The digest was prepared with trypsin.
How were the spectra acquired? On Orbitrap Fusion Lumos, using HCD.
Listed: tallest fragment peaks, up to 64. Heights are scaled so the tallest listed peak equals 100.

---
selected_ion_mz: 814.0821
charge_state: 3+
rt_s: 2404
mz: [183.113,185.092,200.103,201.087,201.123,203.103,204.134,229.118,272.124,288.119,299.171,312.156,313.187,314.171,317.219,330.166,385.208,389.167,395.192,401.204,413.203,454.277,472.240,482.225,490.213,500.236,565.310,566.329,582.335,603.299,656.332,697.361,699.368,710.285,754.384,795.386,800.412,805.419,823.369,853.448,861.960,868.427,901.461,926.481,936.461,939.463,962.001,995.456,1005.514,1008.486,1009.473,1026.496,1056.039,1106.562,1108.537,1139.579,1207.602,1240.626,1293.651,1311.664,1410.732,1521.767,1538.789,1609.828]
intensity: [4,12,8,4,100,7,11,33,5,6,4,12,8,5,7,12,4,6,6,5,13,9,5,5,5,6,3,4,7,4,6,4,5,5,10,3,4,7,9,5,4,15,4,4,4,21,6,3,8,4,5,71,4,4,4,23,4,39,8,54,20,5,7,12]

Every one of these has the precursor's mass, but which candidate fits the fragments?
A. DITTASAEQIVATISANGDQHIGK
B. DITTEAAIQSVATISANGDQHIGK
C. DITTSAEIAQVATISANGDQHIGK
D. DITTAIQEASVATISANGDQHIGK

C, which is DITTSAEIAQVATISANGDQHIGK. Matches (b and y ions) = 20 for A, 19 for B, 25 for C and 19 for D.

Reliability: very high
Labelled peaks:
185.092: TT-18 internal
200.103: AQ internal
201.087: AE internal
201.123: a2
203.103: TT internal
204.134: y2
229.118: b2
288.119: SAE internal
299.171: AQV internal
312.156: b3-18
313.187: IAQ internal
314.171: AEI internal
317.219: y3
330.166: b3
385.208: AEIA internal
389.167: TSAE internal
401.204: SAEI internal
413.203: b4-18
454.277: y4
500.236: b5-18
565.310: y5-17
582.335: y5
656.332: y13^2
697.361: y6
754.384: y7
805.419: y16^2
853.448: y17-17^2
861.960: y17^2
868.427: y8
926.481: y18^2
939.463: y9
962.001: y19^2
1005.514: y20^2
1008.486: y10-18
1009.473: y10-17
1026.496: y10
1056.039: y21^2
1106.562: y22^2
1139.579: y11
1240.626: y12
1293.651: y13-18
1311.664: y13
1410.732: y14
1521.767: y15-17
1538.789: y15
1609.828: y16